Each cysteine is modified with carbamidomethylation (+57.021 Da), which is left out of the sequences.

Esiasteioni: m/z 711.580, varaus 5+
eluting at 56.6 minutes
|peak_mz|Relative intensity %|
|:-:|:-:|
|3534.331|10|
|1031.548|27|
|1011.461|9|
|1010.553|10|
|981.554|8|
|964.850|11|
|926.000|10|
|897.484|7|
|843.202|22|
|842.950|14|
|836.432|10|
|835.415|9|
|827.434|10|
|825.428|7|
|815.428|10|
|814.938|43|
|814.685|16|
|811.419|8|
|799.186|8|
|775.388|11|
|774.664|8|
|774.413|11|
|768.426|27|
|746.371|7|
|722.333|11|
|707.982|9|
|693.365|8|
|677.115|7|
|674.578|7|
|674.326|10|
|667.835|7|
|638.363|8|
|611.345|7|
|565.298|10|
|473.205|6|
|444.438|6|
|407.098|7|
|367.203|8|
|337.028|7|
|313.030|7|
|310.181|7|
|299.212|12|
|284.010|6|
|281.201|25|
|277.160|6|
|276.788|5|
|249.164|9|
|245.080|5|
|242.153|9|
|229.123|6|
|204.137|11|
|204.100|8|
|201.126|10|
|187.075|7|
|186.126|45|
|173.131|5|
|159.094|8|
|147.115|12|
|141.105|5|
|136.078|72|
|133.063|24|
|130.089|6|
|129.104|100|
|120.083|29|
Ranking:
  GKLYSLGNGRWM(ox)LTLAKNMEVRAIFTGYYGK: 0.90
Mods: oxidation on M12 | Share of listed intensity explained: 44% | Order not fixed by the main ion series: G1-K2, Y4-L13, T14-N18, M19-I24, F25-Y28
Marked peaks:
F immonium 120.08
y1-H2O 129.10
y1-NH3 130.09
Y immonium 136.08
b3-H2O²⁺ 141.11
y1 147.12
W immonium 159.09
b2 186.13
y2 204.14
b3-H2O 281.20
b3 299.21
y3 367.20
p-H2O⁵⁺ 707.98
y7 835.42
b18²⁺ 1010.55
y18²⁺ 1031.55

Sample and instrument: The sample was prepared from Homo sapiens. The enzyme used for digestion was trypsin. Fragmented using HCD.